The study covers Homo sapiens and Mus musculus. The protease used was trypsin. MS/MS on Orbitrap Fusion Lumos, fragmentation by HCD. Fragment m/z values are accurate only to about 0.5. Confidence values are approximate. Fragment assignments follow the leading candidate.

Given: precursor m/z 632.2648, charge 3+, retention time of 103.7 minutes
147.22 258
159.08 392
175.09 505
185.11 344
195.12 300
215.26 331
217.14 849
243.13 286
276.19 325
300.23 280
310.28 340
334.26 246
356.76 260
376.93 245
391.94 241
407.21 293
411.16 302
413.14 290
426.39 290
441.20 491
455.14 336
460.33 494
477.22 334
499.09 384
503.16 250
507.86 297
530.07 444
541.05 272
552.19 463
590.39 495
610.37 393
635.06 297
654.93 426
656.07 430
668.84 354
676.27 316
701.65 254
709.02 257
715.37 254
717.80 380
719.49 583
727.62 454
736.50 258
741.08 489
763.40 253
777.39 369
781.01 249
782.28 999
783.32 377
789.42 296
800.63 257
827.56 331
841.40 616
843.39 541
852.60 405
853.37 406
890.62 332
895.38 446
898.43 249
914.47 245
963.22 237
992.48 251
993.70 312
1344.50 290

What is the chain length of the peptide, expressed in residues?
Length: 14 residues.

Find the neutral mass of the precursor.
The expression (m/z − 1.00728) × 3 evaluates to 1893.773 Da.

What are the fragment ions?
147.22 = y(1), 217.14 = a(2), 276.19 = y(2)-18, 391.94 = y(5)(2+), 441.20 = y(3), 552.19 = b(5), 727.62 = b(11)(2+), 741.08 = y(10)(2+), 782.28 = y(5), 783.32 = y(5) iso1, 853.37 = y(6), 890.62 = y(13)(2+), 895.38 = b(7)

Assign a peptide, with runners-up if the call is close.
DEGLHC(+125.05)DFAC(+125.05)LM(+15.99)FK
Probability: 99%
Lower-ranked matches: none found

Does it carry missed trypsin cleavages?
The peptide contains none.

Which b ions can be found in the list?
b5, b7 and b11.